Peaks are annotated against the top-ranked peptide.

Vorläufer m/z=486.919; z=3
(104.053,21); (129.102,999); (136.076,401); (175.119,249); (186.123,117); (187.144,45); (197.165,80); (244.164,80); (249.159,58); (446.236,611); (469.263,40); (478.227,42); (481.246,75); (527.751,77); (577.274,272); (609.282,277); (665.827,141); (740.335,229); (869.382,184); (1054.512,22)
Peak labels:
y1+ 175.119
y4+ 446.236
y5+ 577.274
y6+ 740.335
y7+ 869.382
y9+ 1054.512
y9++ 527.751
y10++ 609.282
y11++ 665.827
parent-NH3+++ 481.246
internal-GK 186.123
internal-YGKE 478.227
M immonium 104.053
Y immonium 136.076
What it could be:
1. KLYGKEYMGVDR: 0.99
Modifications: none
Chemical formula: C65H103N17O19S
Monoisotopic mass: 1457.7337 Da
Explained intensity: 68%
Cleavages seen: 8 of 11
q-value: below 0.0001
Protein's organism: Pseudomonas putida
Measured neutral mass: 1457.735 Da
Residues the ladder does not order: G4-K5, G9-D11

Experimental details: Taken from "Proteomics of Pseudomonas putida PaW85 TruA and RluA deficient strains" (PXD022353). The sample comes from Pseudomonas putida KT2440. Experimental condition: strain: PaW85 (KT2440 isogenic); material: whole cells; genotype: wild type; medium: M9 glucose + casamino acids; time: mid-log phase. Protease: trypsin. The mass spectrometer used for acquisition was LTQ Orbitrap XL.